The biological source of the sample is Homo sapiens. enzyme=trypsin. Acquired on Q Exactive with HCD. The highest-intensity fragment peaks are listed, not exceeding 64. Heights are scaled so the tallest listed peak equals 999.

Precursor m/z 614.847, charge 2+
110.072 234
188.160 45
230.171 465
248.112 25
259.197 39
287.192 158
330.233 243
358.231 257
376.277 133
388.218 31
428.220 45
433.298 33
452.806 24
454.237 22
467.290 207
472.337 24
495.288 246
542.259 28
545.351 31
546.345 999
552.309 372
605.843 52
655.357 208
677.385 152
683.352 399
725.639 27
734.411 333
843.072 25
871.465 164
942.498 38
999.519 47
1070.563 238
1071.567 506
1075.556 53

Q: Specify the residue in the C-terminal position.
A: That is lysine (K).

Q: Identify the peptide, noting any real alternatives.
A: [+229.1629]-GAHGMP[+15.9949]GK[+229.1629], firm, 99%

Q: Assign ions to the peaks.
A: 546.345 [y3+]; 230.171 [cleaved tag]; 683.352 [b5+]; 552.309 [b4+]; 734.411 [y5+]; 358.231 [b2+]; 495.288 [b3+]; 330.233 [a2+]; 110.072 [H immonium]; 655.357 [a5+]; 467.290 [a3+]; 871.465 [y6+]; 287.192 [b1+]; 677.385 [y4+]; 376.277 [y1+]; 605.843 [parent-H2O++]; 259.197 [a1+]; 942.498 [y7+]; 433.298 [y2+]

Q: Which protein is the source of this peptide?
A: Collagen alpha-2(V) chain (COL5A2, P05997), residues 357 to 364.

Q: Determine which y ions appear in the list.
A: y1, y2, y3, y4, y5, y6 and y7.

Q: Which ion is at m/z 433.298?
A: The peak at m/z 433.298 comes from y2+, that is, the last 2 residues (GK), charge 1+.